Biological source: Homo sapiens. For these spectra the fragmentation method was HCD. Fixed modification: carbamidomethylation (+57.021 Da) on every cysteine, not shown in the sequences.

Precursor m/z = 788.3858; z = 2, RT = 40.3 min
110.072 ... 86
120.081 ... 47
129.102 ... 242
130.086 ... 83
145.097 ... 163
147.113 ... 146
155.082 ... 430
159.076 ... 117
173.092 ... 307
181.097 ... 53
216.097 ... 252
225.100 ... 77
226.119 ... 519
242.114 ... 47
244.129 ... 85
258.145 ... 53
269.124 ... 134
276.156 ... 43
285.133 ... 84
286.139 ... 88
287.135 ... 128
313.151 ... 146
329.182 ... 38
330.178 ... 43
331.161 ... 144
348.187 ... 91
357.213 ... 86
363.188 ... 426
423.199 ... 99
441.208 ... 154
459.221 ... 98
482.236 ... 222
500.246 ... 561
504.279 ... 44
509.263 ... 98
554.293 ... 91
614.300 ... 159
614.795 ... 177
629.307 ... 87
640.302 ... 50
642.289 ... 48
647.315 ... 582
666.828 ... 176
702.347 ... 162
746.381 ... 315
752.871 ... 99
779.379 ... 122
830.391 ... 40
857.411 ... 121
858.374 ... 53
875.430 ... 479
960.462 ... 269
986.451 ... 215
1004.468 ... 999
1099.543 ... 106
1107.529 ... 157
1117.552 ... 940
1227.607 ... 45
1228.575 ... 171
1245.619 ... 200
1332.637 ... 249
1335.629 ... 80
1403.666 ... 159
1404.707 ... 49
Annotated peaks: Imm-H = 110.072 | Imm-F = 120.081 | y1-H2O = 129.102 | y1-NH3 = 130.086 | a2 = 145.097 | y1 = 147.113 | b2-H2O = 155.082 | AS internal = 159.076 | b2 = 173.092 | SQ internal = 216.097 | HS internal = 225.100 | b3-H2O = 226.119 | b3 = 244.129 | y2-H2O = 258.145 | ASQ-H2O internal = 269.124 | y2 = 276.156 | FH internal = 285.133 | ASQ internal = 287.135 | b4-H2O = 313.151 | SQL internal = 329.182 | b4 = 331.161 | y3 = 363.188 | b5-H2O = 441.208 | b5 = 459.221 | y4-H2O = 482.236 | y4 = 500.246 | b6-H2O = 554.293 | y10-H2O^2+ = 614.300 | y10-NH3^2+ = 614.795 | y5-H2O = 629.307 | b12-NH3^2+ = 642.289 | y5 = 647.315 | y11^2+ = 666.828 | y12^2+ = 702.347 | y6 = 746.381 | y13^2+ = 752.871 | prec-H2O^2+ = 779.379 | b8 = 830.391 | y7-H2O = 857.411 | y7 = 875.430 | y8-H2O = 986.451 | y8 = 1004.468 | y9-H2O = 1099.543 | y9 = 1117.552 | y10-H2O = 1227.607 | y10-NH3 = 1228.575 | y10 = 1245.619 | y11 = 1332.637 | y12 = 1403.666
Possible peptides:
#1 ATASQLEEVFHSEK	very strong
Calculated monoisotopic mass: 1574.7577 Da
Error: -0.4 ppm
Cleavages seen: 13 of 13
From protein: Serpin B13 (SERPINB13, Q9UIV8)
Precursor neutral mass: 1574.757 Da
Stretches of unproven order: none